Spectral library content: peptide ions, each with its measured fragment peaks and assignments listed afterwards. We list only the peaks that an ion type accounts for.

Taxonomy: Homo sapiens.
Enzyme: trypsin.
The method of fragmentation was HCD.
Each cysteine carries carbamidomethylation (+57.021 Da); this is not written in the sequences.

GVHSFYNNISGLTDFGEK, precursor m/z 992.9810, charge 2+
mass=110.0725;height=0.887 (Imm-H)
mass=120.0825;height=0.131 (Imm-F)
mass=129.1035;height=0.158 (a2)
mass=130.0872;height=0.065 (y1-NH3)
mass=147.1140;height=0.120 (y1)
mass=225.1013;height=0.345 (internal-HS)
mass=276.1469;height=0.850 (b3-H2O)
mass=294.1585;height=0.923 (b3)
mass=333.1797;height=0.551 (y3)
mass=353.1967;height=0.097 (a4)
mass=363.1800;height=0.218 (b4-H2O)
mass=381.1896;height=0.581 (b4)
mass=480.2520;height=1.000 (y4)
mass=510.2528;height=0.505 (b5-H2O)
mass=528.2619;height=0.158 (b5)
mass=595.2714;height=0.283 (y5)
mass=663.3342;height=0.133 (a6)
mass=673.3171;height=0.112 (b6-H2O)
mass=691.3250;height=0.160 (b6)
mass=696.3232;height=0.494 (y6)
mass=866.4310;height=0.420 (y8)
mass=906.4286;height=0.188 (y16-NH3++)
mass=914.9391;height=0.588 (y16++)
mass=919.4013;height=0.164 (b8)
mass=935.4396;height=0.118 (y9-H2O)
mass=953.4727;height=0.951 (y9)
mass=983.9866;height=0.130 (precursor-H2O++)
mass=984.4799;height=0.501 (precursor-NH3++)
mass=1032.4946;height=0.509 (b9)
mass=1066.5400;height=0.225 (y10)
mass=1180.5994;height=0.176 (y11)
mass=1294.6368;height=0.614 (y12)
mass=1457.6926;height=0.510 (y13)
mass=1692.7798;height=0.163 (b16-NH3)
Confidence in the match: 0.99

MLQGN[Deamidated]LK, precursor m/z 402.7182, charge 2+
mass=129.1026;height=0.051 (y1-H2O)
mass=130.0866;height=0.024 (y1-NH3)
mass=147.1131;height=0.060 (y1)
mass=217.1375;height=1.000 (a2)
mass=242.1501;height=0.012 (internal-LQ)
mass=245.1324;height=0.285 (b2)
mass=260.1976;height=0.219 (y2)
mass=280.6568;height=0.023 (y5++)
mass=301.1150;height=0.055 (internal-QGN[Deamidated])
mass=337.1984;height=0.062 (y6++)
mass=373.1907;height=0.024 (b3)
mass=375.2236;height=0.012 (y3)
mass=394.2067;height=0.024 (precursor-NH3++)
mass=414.1991;height=0.033 (internal-LQGN[Deamidated])
mass=432.2477;height=0.108 (y4)
mass=560.3059;height=0.991 (y5)
mass=673.3902;height=0.589 (y6)
Confidence in the match: 0.99

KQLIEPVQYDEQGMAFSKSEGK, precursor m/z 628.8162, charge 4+
mass=101.0713;height=0.222 (Imm-Q)
mass=102.0552;height=0.096 (Imm-E)
mass=104.0533;height=0.066 (Imm-M)
mass=120.0809;height=0.187 (b2-H2O++)
mass=129.1022;height=0.243 (y1-H2O)
mass=136.0756;height=0.311 (Imm-Y)
mass=147.1126;height=0.069 (y1)
mass=169.1332;height=0.180 (internal-PV-CO)
mass=197.1283;height=0.116 (internal-PV)
mass=204.1342;height=0.211 (y2)
mass=215.1392;height=0.162 (internal-IE-CO)
mass=227.1030;height=0.064 (internal-EP)
mass=243.1332;height=0.067 (internal-IE)
mass=245.0769;height=0.071 (internal-DE)
mass=279.0959;height=0.078 (internal-YD)
mass=306.6880;height=0.066 (b5++)
mass=325.1867;height=0.105 (internal-PVQ)
mass=355.2152;height=0.173 (b6++)
mass=370.2455;height=0.098 (b3)
mass=420.2082;height=0.133 (y4)
mass=483.3284;height=0.176 (b4)
mass=521.2551;height=0.108 (y10++)
mass=576.7718;height=0.101 (y11-NH3++)
mass=585.2830;height=0.077 (y11++)
mass=594.3596;height=0.091 (b5-H2O)
mass=595.3508;height=0.062 (b5-NH3)
mass=612.3717;height=1.000 (b5)
mass=635.3364;height=0.200 (y6)
mass=640.8016;height=0.077 (y12-H2O++)
mass=649.8041;height=0.094 (y12++)
mass=707.3201;height=0.238 (y13++)
mass=709.4307;height=0.070 (b6)
mass=782.4011;height=0.186 (y7)
mass=788.8488;height=0.384 (y14++)
mass=808.4926;height=0.303 (b7)
mass=843.8703;height=0.139 (y15-H2O++)
mass=844.3668;height=0.337 (y15-NH3++)
mass=852.8763;height=0.173 (y15++)
mass=936.5529;height=0.095 (b8)
mass=1041.5026;height=0.231 (y10)
mass=1169.5587;height=0.070 (y11)
Confidence in the match: 0.99

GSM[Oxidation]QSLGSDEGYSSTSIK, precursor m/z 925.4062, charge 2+
mass=147.1125;height=0.074 (y1)
mass=274.0856;height=0.075 (b3-H2O)
mass=276.0994;height=0.360 (internal-M[Oxidation]Q)
mass=292.0939;height=0.130 (b3)
mass=345.1193;height=0.063 (internal-SM[Oxidation]Q-H2O)
mass=347.2259;height=0.073 (y3)
mass=363.1312;height=0.112 (internal-SM[Oxidation]Q)
mass=402.1428;height=0.057 (b4-H2O)
mass=420.1498;height=0.061 (b4)
mass=535.3068;height=0.223 (y5)
mass=602.2633;height=0.196 (b6-H2O)
mass=622.3425;height=0.415 (y6)
mass=785.3944;height=0.087 (y7)
mass=842.4240;height=0.201 (y8)
mass=971.4644;height=0.215 (y9)
mass=1086.4982;height=0.260 (y10)
mass=1173.5297;height=0.208 (y11)
mass=1212.5238;height=0.084 (y12-H2O)
mass=1230.5457;height=1.000 (y12)
mass=1343.6366;height=0.313 (y13)
mass=1430.6587;height=0.316 (y14)
Confidence in the match: 0.99

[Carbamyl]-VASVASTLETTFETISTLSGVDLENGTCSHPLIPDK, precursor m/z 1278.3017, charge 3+
mass=115.0869;height=0.116 (a1)
mass=120.0810;height=0.032 (Imm-F)
mass=129.1023;height=0.030 (y1-H2O)
mass=143.0816;height=0.222 (b1)
mass=147.1128;height=0.063 (y1)
mass=187.1080;height=0.030 (internal-SV)
mass=213.0871;height=0.043 (internal-PD)
mass=214.1186;height=0.231 (b2)
mass=240.1342;height=0.156 (internal-ASV-H2O)
mass=258.1451;height=0.077 (internal-ASV)
mass=262.1396;height=0.047 (y2)
mass=273.1555;height=0.045 (a3)
mass=283.1400;height=0.897 (b3-H2O)
mass=301.1508;height=0.284 (b3)
mass=329.1817;height=0.066 (internal-ASVA)
mass=341.1824;height=0.036 (y3-H2O)
mass=359.1924;height=0.581 (y3)
mass=372.2244;height=0.047 (a4)
mass=382.2084;height=1.000 (b4-H2O)
mass=400.2190;height=0.608 (b4)
mass=471.2564;height=0.719 (b5)
mass=540.2766;height=0.097 (b6-H2O)
mass=558.2890;height=0.084 (b6)
mass=641.3249;height=0.191 (b7-H2O)
mass=682.4130;height=0.222 (y6)
mass=754.4088;height=0.281 (b8-H2O)
mass=848.4029;height=0.038 (y15++)
mass=901.4638;height=0.039 (b9)
mass=926.4507;height=0.039 (y17++)
mass=969.9716;height=0.044 (y18++)
mass=1085.5480;height=0.038 (b11-H2O)
mass=1120.5460;height=0.060 (y21++)
mass=1224.6024;height=0.043 (y11)
mass=1292.1373;height=0.035 (y24++)
mass=1338.6495;height=0.058 (y12)
mass=1365.6715;height=0.046 (y25++)
mass=1466.7217;height=0.060 (y27++)
mass=1467.7024;height=0.087 (y13)
mass=1587.7709;height=0.031 (y29++)
mass=1588.2637;height=0.077 (y29++ M+1)
mass=1695.8022;height=0.060 (y15)
mass=1851.8796;height=0.031 (y17)
mass=1938.9340;height=0.037 (y18)
Confidence in the match: 0.99